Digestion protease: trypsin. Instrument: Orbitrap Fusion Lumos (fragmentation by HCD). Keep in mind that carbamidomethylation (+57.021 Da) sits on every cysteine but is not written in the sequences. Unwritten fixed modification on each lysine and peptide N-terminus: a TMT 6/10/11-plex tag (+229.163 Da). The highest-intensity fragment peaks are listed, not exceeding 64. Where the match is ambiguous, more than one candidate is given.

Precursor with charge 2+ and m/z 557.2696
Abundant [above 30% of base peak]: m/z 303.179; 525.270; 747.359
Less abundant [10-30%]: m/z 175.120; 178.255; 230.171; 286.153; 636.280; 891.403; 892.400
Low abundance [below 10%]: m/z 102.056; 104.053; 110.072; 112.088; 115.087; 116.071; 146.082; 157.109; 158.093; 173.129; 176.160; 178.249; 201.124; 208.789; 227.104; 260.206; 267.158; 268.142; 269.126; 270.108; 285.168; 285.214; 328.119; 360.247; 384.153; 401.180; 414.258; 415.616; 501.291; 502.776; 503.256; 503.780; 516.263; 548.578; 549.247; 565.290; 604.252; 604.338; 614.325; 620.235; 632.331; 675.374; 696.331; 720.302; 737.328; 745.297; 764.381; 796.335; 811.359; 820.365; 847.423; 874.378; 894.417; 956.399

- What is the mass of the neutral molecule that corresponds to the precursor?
  Neutral mass: 1112.525 Da; formula: (m/z − 1.00728) × 2.

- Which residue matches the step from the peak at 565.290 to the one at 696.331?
  A gap of 131.041 fits methionine (M), residue mass 131.040.

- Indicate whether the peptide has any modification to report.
  Yes. The peptide carries the following: oxidation on M1.

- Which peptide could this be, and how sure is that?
  1. M[Oxidation]TSMDQR, probability 99%

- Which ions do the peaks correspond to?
  303.179 (y2), 747.359 (b5-CH4SO), 525.270 (parent-CH4SO(2+)), 636.280 (y5), 175.120 (y1), 230.171 (cleaved tag), 286.153 (y2-NH3), 811.359 (b5), 737.328 (y6), 501.291 (b3-CH4SO), 285.168 (y2-H2O), 632.331 (b4-CH4SO), 158.093 (y1-NH3), 720.302 (y6-NH3), 157.109 (y1-H2O), 112.088 (imm(R-NH3)), 414.258 (b2-CH4SO), 401.180 (y3-NH3), 565.290 (b3), 549.247 (y4), 104.053 (imm(M)), 696.331 (b4)

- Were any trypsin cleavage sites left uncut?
  None were missed.

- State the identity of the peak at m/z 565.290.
  Identity of m/z 565.290: b3 - the first 3 residues (MTS), charge 1+.

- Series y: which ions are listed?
  y1, y2, y4, y5 and y6.

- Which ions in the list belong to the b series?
  b3, b4 and b5.